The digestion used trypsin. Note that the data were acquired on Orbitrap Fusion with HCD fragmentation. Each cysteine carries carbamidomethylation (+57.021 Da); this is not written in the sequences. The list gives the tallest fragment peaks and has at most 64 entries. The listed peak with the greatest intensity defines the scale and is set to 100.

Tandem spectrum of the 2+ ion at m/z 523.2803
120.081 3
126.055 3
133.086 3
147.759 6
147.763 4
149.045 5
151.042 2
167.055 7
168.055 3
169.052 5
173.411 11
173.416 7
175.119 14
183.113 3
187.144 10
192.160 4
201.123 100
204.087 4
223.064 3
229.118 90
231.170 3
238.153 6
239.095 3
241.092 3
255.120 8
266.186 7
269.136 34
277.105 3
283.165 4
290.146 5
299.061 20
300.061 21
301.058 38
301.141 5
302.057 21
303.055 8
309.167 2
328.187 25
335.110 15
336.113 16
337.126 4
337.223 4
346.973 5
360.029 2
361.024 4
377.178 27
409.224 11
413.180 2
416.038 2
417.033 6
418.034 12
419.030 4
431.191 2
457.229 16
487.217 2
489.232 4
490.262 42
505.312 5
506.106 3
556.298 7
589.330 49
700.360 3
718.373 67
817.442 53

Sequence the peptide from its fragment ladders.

For the precursor at m/z 523.2803 in charge state 2+, the neutral mass is 1044.546 Da.

y ladder, starting at 19.018 for water plus a proton, read from the C-terminus:
y1 175.119: +156.101 = R
y2 290.146: +115.027 = D
y3 377.178: +87.032 = S
y4 490.262: +113.084 = L/I
y5 589.330: +99.068 = V
y6 718.373: +129.043 = E
y7 817.442: +99.069 = V
MH+ minus the last y ion: 228.11 = a gap that may be D + L/I, or E + V, or M + P (this step gives no order)

b ladder as read from the N-terminus, with a proton (1.007) as the base:
b2 229.118: +228.111 = a gap that may be D + L/I, or E + V, or M + P (this step gives no order)
b3 328.187: +99.069 = V
b4 457.229: +129.042 = E
b5 556.298: +99.069 = V

Putting the steps together: {228.111}VEVLSDR. This is not a full sequence. L stands for leucine or isoleucine, which have the same mass.

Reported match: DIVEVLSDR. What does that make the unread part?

DI accounts for the 228.111 gap (calc. 228.111).
The whole peptide comes to 1044.545 Da, against 1044.546 measured.

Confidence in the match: 0.99
Explained peaks:
- 175.119: y1
- 201.123: a2
- 229.118: b2
- 290.146: y2
- 328.187: b3
- 377.178: y3
- 409.224: y7++
- 457.229: b4
- 490.262: y4
- 556.298: b5
- 589.330: y5
- 700.360: y6-H2O
- 718.373: y6
- 817.442: y7